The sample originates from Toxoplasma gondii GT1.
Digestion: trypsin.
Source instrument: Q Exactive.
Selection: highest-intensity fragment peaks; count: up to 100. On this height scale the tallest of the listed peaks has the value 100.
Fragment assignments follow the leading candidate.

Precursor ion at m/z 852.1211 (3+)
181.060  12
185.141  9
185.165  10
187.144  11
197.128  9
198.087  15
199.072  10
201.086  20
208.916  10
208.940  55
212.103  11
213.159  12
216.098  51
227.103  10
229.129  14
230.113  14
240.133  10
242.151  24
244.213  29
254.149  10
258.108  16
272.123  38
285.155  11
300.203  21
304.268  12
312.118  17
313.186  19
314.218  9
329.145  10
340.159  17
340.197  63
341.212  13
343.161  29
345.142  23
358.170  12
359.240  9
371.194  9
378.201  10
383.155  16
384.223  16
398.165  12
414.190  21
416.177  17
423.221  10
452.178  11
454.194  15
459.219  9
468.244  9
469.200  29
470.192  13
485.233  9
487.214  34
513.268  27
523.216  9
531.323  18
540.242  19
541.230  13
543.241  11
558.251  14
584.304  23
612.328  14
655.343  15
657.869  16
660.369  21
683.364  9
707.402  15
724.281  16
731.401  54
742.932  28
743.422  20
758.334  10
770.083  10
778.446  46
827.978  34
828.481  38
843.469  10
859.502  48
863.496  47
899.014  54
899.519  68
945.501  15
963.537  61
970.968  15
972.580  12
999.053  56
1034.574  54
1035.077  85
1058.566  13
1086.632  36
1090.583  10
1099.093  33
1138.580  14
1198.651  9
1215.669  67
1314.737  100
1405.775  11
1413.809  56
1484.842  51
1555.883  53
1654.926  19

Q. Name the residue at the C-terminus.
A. Arginine [R].

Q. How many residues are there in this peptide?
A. 26 residues long.

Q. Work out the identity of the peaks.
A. int(SQ-H2O) = 198.087; int(EA) = 201.086; b3-H2O = 212.103; int(SQ) = 216.098; b3 = 230.113; int(AAV) = 242.151; int(QE) = 258.108; int(EAA) = 272.123; int(AAVA) = 313.186; int(QEA) = 329.145; b4-H2O = 340.159; int(VEN) = 343.161; int(SQE) = 345.142; b4 = 358.170; y3 = 359.240; int(EAAV) = 371.194; int(ASQE) = 416.177; a5 = 459.219; b5-H2O = 469.200; b5-NH3 = 470.192; b5 = 487.214; y5 = 531.323; b6-H2O = 540.242; b6-NH3 = 541.230; b6 = 558.251; y12++ = 657.869; y6 = 660.369; y13++ = 707.402; y7 = 731.401; y14++ = 742.932; b8 = 758.334; y15++ = 778.446; y16++ = 827.978; y16++ isotope = 828.481; y8 = 859.502; y17++ = 863.496; y18++ = 899.014; y18++ isotope = 899.519; y19++ = 963.537; y9 = 972.580; y20++ = 999.053; y21++ = 1034.574; y21++ isotope = 1035.077; y10 = 1086.632; y22-NH3++ = 1090.583; y22++ = 1099.093; y11-NH3 = 1198.651; y11 = 1215.669; y12 = 1314.737; y13 = 1413.809; y14 = 1484.842; y15 = 1555.883; y16 = 1654.926

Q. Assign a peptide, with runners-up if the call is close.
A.
- AASQEAAEAAVAAVVENLKAETAALR | 0.99

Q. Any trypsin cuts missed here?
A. Yes: after K19 (1 in all).

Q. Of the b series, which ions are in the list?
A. b3, b4, b5, b6 and b8.

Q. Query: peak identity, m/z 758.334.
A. m/z 758.334 is b8: the first 8 residues (AASQEAAE), charge 1+.

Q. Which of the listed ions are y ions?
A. y3, y5, y6, y7, y8, y9, y10, y11, y12, y13, y14, y15, y16, y17, y18, y19, y20, y21 and y22.